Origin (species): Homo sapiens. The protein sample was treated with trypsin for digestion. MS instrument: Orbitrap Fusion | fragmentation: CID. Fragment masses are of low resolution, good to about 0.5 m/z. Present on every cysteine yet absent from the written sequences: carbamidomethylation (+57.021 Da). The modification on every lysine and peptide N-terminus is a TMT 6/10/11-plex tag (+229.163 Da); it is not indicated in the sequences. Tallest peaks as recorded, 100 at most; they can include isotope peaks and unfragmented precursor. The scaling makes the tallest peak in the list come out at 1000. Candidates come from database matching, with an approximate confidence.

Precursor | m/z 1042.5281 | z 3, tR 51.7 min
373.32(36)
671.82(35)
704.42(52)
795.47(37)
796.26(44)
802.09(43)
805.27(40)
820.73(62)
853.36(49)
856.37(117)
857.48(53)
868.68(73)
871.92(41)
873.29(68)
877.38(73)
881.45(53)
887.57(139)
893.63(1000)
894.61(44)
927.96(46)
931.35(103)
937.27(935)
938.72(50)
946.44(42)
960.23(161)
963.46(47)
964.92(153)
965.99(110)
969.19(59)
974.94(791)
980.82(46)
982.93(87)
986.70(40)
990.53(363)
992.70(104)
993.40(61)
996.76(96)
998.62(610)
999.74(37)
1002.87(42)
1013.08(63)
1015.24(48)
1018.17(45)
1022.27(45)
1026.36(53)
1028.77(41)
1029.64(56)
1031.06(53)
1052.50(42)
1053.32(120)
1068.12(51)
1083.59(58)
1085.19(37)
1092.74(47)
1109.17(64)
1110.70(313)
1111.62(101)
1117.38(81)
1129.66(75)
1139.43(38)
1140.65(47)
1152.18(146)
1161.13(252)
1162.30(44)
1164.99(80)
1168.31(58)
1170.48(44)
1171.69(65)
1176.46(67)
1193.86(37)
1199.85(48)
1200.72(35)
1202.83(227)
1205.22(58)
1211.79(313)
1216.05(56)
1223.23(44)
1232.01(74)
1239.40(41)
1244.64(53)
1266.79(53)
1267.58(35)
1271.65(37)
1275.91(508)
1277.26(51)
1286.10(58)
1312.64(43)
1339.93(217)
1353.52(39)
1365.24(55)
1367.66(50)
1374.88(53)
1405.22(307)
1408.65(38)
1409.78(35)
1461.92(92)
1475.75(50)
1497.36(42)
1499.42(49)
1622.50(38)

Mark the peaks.
704.42 y6, 805.27 y7, 1271.65 y11, 927.96 b14(2+), 996.76 b15(2+), 1053.32 b16(2+), 1110.70 b17(2+), 1161.13 b18(2+), 1211.79 b19(2+), 1275.91 b20(2+), 1339.93 b21(2+), 893.63 b21(3+), 1405.22 b22(2+), 937.27 b22(3+), 1461.92 b23(2+), 974.94 b23(3+), 1497.36 b24(2+), 998.62 b24(3+), 1117.38 y10-NH3, 1152.18 b18-H2O(2+), 1202.83 b19-H2O(2+), 887.57 b21-H2O(3+), 931.35 b22-H2O(3+), 992.70 b24-H2O(3+)

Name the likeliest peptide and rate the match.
{"QLHEQAMQFGQLLTHLDTTQQMIAN": "99%"}

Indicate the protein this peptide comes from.
Dynactin subunit 2 (DCTN2, Q13561), residues 338 to 362.

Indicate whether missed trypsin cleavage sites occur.
Missed cleavages: none.